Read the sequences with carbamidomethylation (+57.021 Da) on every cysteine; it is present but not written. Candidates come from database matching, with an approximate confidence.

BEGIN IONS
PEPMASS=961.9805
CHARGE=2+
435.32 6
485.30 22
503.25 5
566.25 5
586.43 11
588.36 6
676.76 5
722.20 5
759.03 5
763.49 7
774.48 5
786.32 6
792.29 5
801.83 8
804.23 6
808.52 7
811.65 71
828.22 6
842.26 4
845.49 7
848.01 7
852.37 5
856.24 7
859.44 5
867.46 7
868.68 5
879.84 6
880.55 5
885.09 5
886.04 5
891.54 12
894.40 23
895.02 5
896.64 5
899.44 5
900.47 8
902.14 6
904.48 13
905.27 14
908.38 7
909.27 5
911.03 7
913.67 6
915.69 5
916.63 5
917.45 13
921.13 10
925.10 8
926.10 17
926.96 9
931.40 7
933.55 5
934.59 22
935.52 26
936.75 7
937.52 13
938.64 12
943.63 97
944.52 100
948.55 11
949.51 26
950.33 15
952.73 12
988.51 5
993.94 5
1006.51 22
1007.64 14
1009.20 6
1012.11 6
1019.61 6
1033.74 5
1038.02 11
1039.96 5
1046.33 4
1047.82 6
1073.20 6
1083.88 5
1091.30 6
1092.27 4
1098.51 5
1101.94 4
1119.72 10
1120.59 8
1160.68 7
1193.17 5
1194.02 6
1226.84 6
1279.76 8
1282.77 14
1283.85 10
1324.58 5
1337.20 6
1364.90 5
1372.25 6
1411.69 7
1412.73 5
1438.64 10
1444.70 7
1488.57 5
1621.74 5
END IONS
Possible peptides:
#1 DGEPLEYLGWYDPLKK, probability 99%
Mods: none
Calculated mass: 1921.9462 Da
Precursor mass error: +0.1 ppm
Bonds covered: 9 of 15
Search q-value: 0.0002
Protein match: 30S ribosomal protein S16, chloroplastic (CHLRE_12g494450v5, A8JDN8)
Position in protein: 64-79
Protein's organism: Chlamydomonas reinhardtii
Precursor neutral mass: 1921.946 Da
Fragment annotation: [(485.30, "y4"), (763.49, "y6"), (949.51, "y7"), (1006.51, "y8"), (1119.72, "y9"), (1282.77, "y10"), (1411.69, "y11"), (811.65, "y13++"), (904.48, "y15++"), (917.45, "b8"), (1160.68, "b10"), (1438.64, "b12"), (988.51, "y8-H2O"), (786.32, "b7-H2O"), (899.44, "b8-H2O"), (950.33, "y7 13C"), (1007.64, "y8 13C"), (1120.59, "y9 13C"), (1283.85, "y10 13C"), (1412.73, "y11 13C")]

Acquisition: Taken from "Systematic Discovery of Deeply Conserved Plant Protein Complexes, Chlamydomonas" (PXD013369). The sample was sourced from Chlamydomonas reinhardtii. Recorded for this sample: run type: fraction series; strain: UTEX 2337 (cell wall-less); material: whole cells; extract: nuclear extract (CelLytic PN kit); method: size exclusion fractionation (BioSep-SEC-s4000), Orbitrap Fusion; fraction: 14. Cleavage enzyme: trypsin. Expect fragment mass errors of up to 0.5 m/z.